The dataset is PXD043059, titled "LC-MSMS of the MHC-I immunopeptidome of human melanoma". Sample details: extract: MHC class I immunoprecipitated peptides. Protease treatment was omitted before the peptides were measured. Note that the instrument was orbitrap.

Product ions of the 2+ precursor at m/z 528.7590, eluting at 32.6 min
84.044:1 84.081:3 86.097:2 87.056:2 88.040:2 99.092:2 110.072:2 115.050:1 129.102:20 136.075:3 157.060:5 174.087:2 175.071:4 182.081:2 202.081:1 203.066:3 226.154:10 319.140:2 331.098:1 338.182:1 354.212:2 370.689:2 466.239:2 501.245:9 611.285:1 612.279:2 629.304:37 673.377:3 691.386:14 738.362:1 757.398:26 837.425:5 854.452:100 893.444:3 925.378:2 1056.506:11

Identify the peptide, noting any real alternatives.
SDPKQYRY
Match confidence: very strong
Close rivals: none found

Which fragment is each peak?
182.08,y1
338.18,y2
501.25,y3
629.30,y4
757.40,y5
854.45,y6
203.07,b2
612.28,y4-NH3
370.69,y5-NH3²⁺
837.43,y6-NH3
175.07,a2
1056.51,parent
226.15,int(PK)
354.21,int(PKQ)
673.38,int(PKQYR)
84.04,imm Q-NH3
84.08,imm K-NH3
88.04,imm D
136.08,imm Y

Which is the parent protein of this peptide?
Nardilysin (NRDC, O43847), residues 108 to 115.

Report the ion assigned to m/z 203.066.
Ion: b2. m/z: 203.066. Corresponds to the first 2 residues (SD), charge 1+.

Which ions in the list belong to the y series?
y1, y2, y3, y4, y5 and y6.